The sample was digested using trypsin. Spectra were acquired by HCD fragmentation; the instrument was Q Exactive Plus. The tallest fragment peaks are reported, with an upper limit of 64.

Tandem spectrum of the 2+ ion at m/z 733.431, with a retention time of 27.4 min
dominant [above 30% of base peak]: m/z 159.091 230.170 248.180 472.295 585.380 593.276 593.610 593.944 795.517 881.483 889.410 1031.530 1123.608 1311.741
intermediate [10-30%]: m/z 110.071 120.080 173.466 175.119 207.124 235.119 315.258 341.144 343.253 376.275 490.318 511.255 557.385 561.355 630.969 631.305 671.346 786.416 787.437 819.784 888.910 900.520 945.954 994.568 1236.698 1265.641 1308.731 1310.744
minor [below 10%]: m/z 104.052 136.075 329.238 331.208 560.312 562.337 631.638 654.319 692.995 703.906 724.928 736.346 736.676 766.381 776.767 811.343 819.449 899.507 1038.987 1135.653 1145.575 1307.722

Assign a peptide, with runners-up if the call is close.
[TMT6plex]-IEIPLPNEVGR
Estimated confidence: 0.99

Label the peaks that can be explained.
175.12 [y1+] | 230.17 [whole tag] | 315.26 [a1+] | 331.21 [y3+] | 341.14 [int. PNE] | 343.25 [b1+] | 472.30 [b2+] | 557.39 [a3+] | 585.38 [b3+] | 654.32 [y6-NH3+] | 671.35 [y6+] | 795.52 [b5+] | 881.48 [y8+] | 994.57 [y9+] | 1123.61 [y10+] | 1135.65 [b8+]